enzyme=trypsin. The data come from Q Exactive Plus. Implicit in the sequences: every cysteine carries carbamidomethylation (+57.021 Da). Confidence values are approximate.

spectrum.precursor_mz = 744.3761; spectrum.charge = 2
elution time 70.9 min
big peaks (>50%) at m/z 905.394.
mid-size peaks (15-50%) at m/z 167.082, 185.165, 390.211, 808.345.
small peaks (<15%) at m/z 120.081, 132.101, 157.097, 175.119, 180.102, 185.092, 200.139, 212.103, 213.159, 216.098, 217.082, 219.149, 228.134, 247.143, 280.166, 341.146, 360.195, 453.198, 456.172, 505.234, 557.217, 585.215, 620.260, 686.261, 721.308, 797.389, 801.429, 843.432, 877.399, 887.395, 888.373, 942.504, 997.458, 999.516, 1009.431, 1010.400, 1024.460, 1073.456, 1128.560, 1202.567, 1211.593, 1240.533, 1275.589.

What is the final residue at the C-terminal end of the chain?
Leucine or isoleucine, L/I.

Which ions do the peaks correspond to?
132.101 (y1); 185.165 (a2); 213.159 (b2); 360.195 (b3); 801.429 (b7); 843.432 (y8); 942.504 (y9); 999.516 (y10); 1128.560 (y11); 1211.593 (y12-CH4SO); 1275.589 (y12)

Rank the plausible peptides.
  VLM[Oxidation]EGVRPSNADAL (prob. 0.99)

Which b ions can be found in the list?
b2, b3 and b7.

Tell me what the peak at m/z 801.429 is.
The ion at m/z 801.429 is b7, corresponding to the first 7 residues (VLMEGVR), charge 1+.